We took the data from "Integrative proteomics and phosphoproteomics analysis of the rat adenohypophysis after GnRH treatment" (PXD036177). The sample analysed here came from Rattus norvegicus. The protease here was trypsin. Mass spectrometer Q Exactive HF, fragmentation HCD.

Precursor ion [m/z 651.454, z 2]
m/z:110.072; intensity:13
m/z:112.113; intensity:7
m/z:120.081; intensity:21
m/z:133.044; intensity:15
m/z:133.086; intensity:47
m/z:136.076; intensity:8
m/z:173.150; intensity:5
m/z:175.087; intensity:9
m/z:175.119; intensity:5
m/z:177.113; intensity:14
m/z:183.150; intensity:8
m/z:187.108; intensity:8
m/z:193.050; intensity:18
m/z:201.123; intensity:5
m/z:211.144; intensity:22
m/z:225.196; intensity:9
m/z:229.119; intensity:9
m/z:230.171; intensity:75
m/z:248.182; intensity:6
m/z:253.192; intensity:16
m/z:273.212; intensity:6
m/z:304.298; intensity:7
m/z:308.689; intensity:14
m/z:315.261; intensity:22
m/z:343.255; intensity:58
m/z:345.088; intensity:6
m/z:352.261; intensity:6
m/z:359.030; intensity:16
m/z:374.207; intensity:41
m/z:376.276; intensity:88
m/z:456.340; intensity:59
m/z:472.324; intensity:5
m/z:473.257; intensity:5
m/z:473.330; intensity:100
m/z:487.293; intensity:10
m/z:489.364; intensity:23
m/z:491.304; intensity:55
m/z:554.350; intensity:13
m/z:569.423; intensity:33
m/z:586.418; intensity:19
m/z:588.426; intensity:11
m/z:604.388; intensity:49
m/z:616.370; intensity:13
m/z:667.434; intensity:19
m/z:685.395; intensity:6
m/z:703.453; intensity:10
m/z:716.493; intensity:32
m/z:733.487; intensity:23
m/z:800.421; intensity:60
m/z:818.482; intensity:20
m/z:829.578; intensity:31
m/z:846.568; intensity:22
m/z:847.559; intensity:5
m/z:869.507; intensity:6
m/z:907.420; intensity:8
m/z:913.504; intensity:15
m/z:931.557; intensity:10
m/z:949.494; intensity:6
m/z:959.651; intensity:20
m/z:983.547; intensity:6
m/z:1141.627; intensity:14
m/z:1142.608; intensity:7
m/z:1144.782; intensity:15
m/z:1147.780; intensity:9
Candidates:
  (tmt)-ILFLLPK(tmt) (confidence 35%)
  (tmt)-IFLLLPK(tmt) (confidence 15%)
  (tmt)-IFLILPK(tmt) (confidence 15%)
  (tmt)-LFILLPK(tmt) (confidence 15%)
  something unlisted (confidence 20%)
Ions assigned for the leading candidate:
m/z 120.08: imm(F)
m/z 230.17: intact tag
m/z 315.26: a1
m/z 343.26: b1
m/z 376.28: y1
m/z 456.34: b2
m/z 473.33: y2
m/z 586.42: y3
m/z 716.49: b4
m/z 829.58: b5
m/z 846.57: y5
m/z 959.65: y6